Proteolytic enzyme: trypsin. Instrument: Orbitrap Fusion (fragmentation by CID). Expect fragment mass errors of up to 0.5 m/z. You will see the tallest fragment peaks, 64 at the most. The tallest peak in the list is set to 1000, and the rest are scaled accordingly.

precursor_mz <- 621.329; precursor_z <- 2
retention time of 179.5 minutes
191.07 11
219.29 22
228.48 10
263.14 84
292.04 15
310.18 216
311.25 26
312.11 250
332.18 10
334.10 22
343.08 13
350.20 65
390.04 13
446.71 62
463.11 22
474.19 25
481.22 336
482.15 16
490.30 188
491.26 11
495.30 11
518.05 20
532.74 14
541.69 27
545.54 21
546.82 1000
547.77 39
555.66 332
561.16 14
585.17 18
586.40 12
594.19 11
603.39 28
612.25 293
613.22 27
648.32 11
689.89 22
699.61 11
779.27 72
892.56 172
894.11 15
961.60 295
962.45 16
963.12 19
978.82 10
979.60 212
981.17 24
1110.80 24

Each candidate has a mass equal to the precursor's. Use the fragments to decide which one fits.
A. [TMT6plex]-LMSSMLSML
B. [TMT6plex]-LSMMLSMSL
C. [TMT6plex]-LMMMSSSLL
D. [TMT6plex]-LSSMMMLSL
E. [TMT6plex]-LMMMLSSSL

Option A, [TMT6plex]-LMSSMLSML. The b and y ion matches total 12 for A, 6 for B, 4 for C, 8 for D and 4 for E.

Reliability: near certain, 99%
Peak identities:
- 263.14: y2
- 350.20: y3
- 463.11: y4
- 474.19: b2
- 612.25: precursor-H2O²⁺
- 779.27: b5
- 892.56: b6
- 961.60: b7-H2O
- 962.45: b7-H2O isotope
- 979.60: b7
- 1110.80: b8